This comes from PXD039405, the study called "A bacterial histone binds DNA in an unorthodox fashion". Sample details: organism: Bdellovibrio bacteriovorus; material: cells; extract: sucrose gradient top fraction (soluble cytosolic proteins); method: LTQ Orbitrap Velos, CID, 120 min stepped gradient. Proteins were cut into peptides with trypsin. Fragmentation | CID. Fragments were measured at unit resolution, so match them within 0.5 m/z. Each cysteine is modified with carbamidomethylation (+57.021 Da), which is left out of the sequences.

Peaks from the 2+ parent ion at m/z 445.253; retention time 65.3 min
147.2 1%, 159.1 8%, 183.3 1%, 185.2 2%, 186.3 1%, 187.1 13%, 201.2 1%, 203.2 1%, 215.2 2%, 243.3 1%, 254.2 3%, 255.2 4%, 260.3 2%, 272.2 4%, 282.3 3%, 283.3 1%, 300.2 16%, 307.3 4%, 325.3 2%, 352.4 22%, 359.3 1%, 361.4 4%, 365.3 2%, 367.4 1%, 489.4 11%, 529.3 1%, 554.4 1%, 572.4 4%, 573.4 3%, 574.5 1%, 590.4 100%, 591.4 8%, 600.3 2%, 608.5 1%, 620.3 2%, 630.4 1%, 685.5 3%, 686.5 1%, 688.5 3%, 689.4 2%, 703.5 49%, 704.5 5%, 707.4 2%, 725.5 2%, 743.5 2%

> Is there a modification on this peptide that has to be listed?
The answer is no.

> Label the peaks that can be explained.
159.1 (a2), 187.1 (b2), 272.2 (a3), 282.3 (b3-H2O), 300.2 (b3), 352.4 (y6^2), 361.4 (y3), 489.4 (y4), 572.4 (y5-H2O), 590.4 (y5), 591.4 (y5 iso1), 685.5 (y6-H2O), 703.5 (y6), 704.5 (y6 iso1), 725.5 (b7-H2O), 743.5 (b7)

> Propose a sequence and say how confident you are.
#1 DAITQTLK | 99%

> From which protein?
UDP-N-acetylmuramoyl-L-alanyl-D-glutamate--2,6-diaminopimelate ligase (murE, Q6MIF4, Bdellovibrio bacteriovorus), residues 448 to 455.